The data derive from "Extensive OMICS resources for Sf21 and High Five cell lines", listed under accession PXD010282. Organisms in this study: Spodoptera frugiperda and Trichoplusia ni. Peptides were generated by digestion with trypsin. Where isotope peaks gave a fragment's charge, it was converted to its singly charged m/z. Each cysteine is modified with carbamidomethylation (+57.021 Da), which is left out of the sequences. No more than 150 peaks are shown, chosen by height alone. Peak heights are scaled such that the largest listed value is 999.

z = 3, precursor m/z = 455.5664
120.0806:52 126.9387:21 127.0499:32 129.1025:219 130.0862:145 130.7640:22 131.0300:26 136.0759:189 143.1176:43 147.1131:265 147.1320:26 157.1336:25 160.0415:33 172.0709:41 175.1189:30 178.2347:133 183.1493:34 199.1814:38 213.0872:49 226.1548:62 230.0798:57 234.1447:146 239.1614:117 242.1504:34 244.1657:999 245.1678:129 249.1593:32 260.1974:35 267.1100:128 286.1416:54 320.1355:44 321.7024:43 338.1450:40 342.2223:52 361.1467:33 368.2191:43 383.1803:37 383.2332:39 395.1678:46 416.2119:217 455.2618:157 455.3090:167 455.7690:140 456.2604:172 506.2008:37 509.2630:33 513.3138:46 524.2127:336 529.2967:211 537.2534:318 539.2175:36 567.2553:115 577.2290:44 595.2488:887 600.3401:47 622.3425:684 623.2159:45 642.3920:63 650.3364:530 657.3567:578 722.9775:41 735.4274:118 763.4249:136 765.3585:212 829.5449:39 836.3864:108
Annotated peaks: 147.1131 y1 +K, 244.1657 y2 +P, 416.2119 y4 +GD, 529.2967 y5 +I, 600.3401 y6 +A, 657.3567 y7 +G, 267.1100 b2 +HE, 338.1450 b3 +A, 395.1678 b4 +G, 524.2127 b5 +E, 595.2488 b6 +A, 765.3585 b8 +LG, 383.1803 b8(2+), 836.3864 b9 +A, 129.1025 y1-H2O, 130.0862 y1-NH3, 226.1548 y2-H2O, 320.1355 b3-H2O, 506.2008 b5-H2O, 577.2290 b6-H2O, 567.2553 a6, 213.0872 int DP, 242.1504 int ALG, 286.1416 int IGD, 245.1678 y2+i
Potential peptides:
1. HEAGEALGAIGDPK, probability 99%
Modifications: none; Elemental formula: C58H93N17O21; Theoretical neutral mass: 1363.6732 Da; Bonds covered: 11 of 13; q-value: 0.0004; Protein's organism: Trichoplusia ni; Precursor neutral mass: 1363.677 Da; Stretches of unproven order: H1-E2, G11-D12